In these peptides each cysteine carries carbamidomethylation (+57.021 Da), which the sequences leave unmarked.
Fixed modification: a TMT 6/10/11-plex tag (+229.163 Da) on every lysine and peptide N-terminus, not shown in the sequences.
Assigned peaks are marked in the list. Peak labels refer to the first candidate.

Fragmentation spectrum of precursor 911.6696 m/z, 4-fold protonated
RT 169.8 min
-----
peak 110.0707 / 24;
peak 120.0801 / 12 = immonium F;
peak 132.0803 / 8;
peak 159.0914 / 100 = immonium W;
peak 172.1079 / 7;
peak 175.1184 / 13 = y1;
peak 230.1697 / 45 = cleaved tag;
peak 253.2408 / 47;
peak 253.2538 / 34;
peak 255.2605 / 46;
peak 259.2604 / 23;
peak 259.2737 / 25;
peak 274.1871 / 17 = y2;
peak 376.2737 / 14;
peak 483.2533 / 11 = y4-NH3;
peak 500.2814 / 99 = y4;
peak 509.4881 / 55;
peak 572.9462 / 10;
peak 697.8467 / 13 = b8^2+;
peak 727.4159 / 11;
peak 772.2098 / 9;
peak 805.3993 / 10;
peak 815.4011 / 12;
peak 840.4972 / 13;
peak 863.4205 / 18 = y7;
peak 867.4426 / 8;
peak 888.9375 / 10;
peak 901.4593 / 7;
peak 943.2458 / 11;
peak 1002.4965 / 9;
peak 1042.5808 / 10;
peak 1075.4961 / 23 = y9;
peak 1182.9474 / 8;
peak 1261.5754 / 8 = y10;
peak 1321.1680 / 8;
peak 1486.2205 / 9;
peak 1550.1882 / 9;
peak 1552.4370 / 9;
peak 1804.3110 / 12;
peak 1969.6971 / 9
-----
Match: NKDGNEYDGWCWPGSSAWPDFTDPEVR
Estimated probability: 90%
Modifications: only the fixed ones
Theoretical neutral mass: 3642.6516 Da
Precursor error: -0.6 ppm
Species: Mytilus galloprovincialis
Neutral mass: 3642.649 Da

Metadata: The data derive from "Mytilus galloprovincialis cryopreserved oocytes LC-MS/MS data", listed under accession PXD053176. Sample: Mytilus galloprovincialis. Conditions of this sample: material: oocytes; multiplexed conditions: seawater control, DMSO 1.5 M, ethylene glycol 1.5 M, each cryoprotectant with flash freezing or monitored slow freezing; fraction: 5. Proteins were digested with trypsin. Analysis was carried out on LTQ Orbitrap Elite.